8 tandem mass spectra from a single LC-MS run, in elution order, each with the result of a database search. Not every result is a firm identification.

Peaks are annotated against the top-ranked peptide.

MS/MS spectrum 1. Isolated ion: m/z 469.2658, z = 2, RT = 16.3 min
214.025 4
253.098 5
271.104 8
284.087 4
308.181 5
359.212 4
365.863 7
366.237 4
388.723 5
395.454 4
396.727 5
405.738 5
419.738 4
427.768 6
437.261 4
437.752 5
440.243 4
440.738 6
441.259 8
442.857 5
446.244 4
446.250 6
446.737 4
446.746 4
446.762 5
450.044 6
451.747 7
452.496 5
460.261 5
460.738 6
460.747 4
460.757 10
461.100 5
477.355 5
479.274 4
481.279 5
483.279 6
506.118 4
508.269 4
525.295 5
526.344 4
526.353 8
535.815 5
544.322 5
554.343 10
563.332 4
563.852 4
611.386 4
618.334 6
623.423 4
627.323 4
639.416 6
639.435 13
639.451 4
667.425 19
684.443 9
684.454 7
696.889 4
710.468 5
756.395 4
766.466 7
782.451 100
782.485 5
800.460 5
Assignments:
y2 271.10
y6 766.47
b4 441.26
b5 554.34
b6 667.43
b7 782.45
y2-H2O 253.10
a5 526.34
a6 639.44
precursor-H2O++ 460.26
precursor-NH3++ 460.75
Call: GNLRILDH
Certainty: 0.98
Alternative assignments: -
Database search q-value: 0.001
Observed mass: 936.517 Da

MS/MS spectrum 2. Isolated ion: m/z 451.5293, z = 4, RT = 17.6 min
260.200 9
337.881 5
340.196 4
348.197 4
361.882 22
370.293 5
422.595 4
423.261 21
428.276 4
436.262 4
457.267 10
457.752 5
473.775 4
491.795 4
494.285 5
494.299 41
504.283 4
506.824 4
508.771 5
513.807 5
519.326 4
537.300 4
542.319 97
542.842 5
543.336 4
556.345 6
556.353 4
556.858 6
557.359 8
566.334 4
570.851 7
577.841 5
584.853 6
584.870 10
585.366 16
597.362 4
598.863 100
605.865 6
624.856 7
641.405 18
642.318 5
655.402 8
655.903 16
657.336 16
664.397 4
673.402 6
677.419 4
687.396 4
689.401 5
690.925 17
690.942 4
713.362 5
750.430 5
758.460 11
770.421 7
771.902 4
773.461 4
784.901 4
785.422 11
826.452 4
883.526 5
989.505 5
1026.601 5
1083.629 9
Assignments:
y2 260.20
y3 423.26
y4 494.30
y11++ 624.86
b10 1083.63
b10++ 542.32
b10+++ 361.88
b11++ 598.86
b12++ 655.40
b13++ 690.93
Call: GIKKKGERADLIAYLK
Certainty: 0.90
Alternative assignments: -
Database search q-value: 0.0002
Observed mass: 1802.088 Da

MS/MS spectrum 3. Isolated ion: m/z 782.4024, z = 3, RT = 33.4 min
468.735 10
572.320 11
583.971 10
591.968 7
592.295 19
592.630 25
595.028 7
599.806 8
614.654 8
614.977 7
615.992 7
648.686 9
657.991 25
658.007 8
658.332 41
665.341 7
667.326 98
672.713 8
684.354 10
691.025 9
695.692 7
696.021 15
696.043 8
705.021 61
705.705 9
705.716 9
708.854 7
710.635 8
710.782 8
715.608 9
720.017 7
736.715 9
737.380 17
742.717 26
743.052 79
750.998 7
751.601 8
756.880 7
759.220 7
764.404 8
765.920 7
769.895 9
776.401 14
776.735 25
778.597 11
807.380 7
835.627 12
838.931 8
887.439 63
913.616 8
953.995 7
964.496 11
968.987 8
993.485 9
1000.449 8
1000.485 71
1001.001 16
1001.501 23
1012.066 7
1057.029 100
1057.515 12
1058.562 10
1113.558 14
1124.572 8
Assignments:
y5 572.32
b9++ 599.81
b13++ 756.88
b15++ 887.44
b17++ 1000.49
b18++ 1057.03
b19++ 1113.56
y10-H2O 1058.56
precursor-H2O+++ 776.40
precursor-NH3+++ 776.74
Call: [Acetyl]-M[Oxidation]NPDLRKERAAATFNPELIT
Certainty: 0.90
Alternative assignments: -
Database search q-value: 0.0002
Observed mass: 2344.185 Da

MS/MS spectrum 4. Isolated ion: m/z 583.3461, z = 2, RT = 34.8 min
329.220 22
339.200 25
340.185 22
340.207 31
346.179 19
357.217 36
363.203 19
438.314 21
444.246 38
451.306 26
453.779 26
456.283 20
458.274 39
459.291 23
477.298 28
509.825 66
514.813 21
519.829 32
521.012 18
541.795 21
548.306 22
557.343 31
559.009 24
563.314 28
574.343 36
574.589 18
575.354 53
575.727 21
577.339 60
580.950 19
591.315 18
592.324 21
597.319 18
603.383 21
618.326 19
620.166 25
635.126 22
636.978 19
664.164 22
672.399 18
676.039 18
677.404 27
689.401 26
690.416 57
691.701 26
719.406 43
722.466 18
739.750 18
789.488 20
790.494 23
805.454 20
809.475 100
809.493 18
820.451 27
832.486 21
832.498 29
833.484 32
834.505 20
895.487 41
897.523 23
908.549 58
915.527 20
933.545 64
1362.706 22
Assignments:
y7 809.48
y8 908.55
b3 357.22
b4 444.25
b5 591.32
b6 719.41
b7 832.50
b8 933.55
y9-H2O++ 509.83
b3-H2O 339.20
b3-NH3 340.19
b8-H2O 915.53
b8-H2O++ 458.27
b9-H2O++ 514.81
a3 329.22
precursor-H2O++ 574.34
internal SFK 363.20
Call: [Acetyl]-SKVSFKITLT
Certainty: 0.99
Alternative assignments: -
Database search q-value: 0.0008
Observed mass: 1164.678 Da

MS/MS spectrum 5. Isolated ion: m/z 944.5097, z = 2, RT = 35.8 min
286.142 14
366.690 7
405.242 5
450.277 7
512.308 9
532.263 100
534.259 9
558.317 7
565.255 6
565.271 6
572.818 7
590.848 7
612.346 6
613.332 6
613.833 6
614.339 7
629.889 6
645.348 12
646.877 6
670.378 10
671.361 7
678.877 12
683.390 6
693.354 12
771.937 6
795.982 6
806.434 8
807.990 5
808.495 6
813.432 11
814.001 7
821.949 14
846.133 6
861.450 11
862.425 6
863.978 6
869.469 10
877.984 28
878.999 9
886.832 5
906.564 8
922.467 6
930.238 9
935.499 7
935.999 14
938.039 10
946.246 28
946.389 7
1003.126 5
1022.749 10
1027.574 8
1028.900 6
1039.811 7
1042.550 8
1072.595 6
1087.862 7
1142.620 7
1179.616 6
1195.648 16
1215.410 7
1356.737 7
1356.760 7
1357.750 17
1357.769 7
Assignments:
y5 532.26
y6 645.35
y10 1027.57
y12 1195.65
b5 565.26
b6 693.35
b8 861.45
b11 1142.62
b13 1356.76
b13++ 678.88
b17++ 877.98
b12-H2O++ 613.33
b12-NH3++ 613.83
b13-NH3++ 670.38
b17-NH3++ 869.47
precursor-H2O++ 935.50
precursor-NH3++ 936.00
internal PST 286.14
b12-NH3++ isotope 614.34
b13 isotope 1357.77
Call: [Acetyl]-SGSKYKPAPLATLPSTLD
Certainty: 0.90
Alternative assignments: -
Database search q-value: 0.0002
Observed mass: 1887.005 Da

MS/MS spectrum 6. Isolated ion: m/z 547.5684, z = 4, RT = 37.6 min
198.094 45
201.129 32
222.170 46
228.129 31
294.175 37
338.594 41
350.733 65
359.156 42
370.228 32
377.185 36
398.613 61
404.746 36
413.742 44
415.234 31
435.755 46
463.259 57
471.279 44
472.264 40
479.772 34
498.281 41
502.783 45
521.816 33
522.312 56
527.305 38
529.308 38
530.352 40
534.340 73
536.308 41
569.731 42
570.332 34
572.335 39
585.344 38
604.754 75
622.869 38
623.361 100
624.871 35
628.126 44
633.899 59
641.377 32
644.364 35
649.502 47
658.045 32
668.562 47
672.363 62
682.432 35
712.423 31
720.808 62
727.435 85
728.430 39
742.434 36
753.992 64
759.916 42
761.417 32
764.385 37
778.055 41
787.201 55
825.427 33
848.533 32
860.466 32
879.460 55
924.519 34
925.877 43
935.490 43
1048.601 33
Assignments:
y9 1048.60
y11++ 622.87
y18+++ 658.05
b5 415.23
b7 672.36
b10++ 472.26
b12++ 570.33
b10-H2O++ 463.26
b15-NH3++ 764.39
Call: GSAKAKELASPVFEEVKKLVG
Certainty: 0.90
Alternative assignments: -
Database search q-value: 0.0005
Observed mass: 2186.244 Da

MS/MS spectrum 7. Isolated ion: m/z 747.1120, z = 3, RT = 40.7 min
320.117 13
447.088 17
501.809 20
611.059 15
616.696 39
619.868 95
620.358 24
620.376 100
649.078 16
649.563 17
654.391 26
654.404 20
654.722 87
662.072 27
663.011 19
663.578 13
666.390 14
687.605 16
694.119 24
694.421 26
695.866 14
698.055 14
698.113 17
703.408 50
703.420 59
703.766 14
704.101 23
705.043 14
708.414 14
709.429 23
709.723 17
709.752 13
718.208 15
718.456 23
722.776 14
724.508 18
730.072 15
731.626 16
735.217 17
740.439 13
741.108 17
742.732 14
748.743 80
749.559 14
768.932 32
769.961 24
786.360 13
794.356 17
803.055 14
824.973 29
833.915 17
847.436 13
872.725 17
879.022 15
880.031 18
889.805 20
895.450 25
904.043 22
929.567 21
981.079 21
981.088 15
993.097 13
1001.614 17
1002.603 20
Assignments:
y9 1001.61
y16++ 879.02
y18+++ 662.07
y20+++ 709.43
b12++ 619.87
b16++ 824.97
b19++ 981.08
b17-H2O++ 880.03
precursor-H2O+++ 741.11
Call: [Acetyl]-AAAKVALTKRADPAELKAIFL
Certainty: 0.60
Alternative assignments: -
Observed mass: 2238.314 Da

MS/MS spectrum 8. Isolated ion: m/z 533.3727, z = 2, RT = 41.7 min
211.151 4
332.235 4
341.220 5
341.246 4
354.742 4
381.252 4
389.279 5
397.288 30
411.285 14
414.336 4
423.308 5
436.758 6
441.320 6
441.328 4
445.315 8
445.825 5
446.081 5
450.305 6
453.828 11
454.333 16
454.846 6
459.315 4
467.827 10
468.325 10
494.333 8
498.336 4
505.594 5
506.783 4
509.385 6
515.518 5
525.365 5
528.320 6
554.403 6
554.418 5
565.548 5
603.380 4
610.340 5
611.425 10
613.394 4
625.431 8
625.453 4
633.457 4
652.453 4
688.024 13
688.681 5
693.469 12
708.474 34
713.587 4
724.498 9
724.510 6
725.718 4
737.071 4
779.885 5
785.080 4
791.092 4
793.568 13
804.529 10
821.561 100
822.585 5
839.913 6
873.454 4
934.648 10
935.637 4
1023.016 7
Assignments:
y6 625.43
b4 441.32
b7 708.47
b7++ 354.74
b8 821.56
b8++ 411.29
b9 934.65
b9++ 467.83
b4-H2O 423.31
b8-NH3 804.53
b9-NH3++ 459.32
a8 793.57
internal LPLG 381.25
internal PLGLL 494.33
b9++ isotope 468.33
Call: KAKLPLGLLL
Certainty: 0.90
Alternative assignments: -
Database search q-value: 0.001
Observed mass: 1064.731 Da

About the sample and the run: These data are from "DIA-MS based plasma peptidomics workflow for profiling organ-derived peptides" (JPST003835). Sample from Mus musculus. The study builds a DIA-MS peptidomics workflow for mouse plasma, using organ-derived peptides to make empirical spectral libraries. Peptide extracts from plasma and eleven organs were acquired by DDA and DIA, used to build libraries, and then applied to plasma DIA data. Endogenous peptide extraction from mouse plasma (6 µL equivalent) and organs (400 µg equivalent); timsTOF HT LC-MS with DDA and DIA acquisition; some liver DDA runs compare precursor charge ranges 1-5 and 2-5. Recorded for this sample: material: liver; extract: endogenous peptide extract. Digestion enzyme: none used. Measured on timsTOF HT.